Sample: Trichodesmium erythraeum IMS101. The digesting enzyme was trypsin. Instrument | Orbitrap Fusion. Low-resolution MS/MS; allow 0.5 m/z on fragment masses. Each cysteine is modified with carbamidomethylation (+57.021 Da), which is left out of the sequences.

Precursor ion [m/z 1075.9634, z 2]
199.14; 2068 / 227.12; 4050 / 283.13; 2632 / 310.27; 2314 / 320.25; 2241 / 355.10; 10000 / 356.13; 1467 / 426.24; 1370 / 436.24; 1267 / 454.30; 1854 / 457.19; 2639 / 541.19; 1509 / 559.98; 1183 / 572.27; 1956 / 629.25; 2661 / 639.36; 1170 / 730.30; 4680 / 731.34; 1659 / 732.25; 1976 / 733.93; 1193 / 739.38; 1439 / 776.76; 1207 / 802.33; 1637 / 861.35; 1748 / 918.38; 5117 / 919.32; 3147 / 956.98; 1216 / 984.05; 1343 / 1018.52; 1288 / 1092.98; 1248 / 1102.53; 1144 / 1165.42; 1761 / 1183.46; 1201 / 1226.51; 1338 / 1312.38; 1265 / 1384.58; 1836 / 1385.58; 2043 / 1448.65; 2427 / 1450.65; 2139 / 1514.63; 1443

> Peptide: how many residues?
Residue count: 19.

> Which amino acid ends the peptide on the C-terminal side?
That is lysine (K).

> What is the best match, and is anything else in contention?
#1 NAPEQVSNM[Oxidation]M[Oxidation]VGMTGDFYK (0.98)

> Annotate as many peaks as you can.
b3: 283.13
y2: 310.27
y3: 457.19
y4: 572.27
y5: 629.25
b6: 639.36
y6: 730.30
y6 13C: 731.34
y7: 861.35
y8: 918.38
y8 13C: 919.32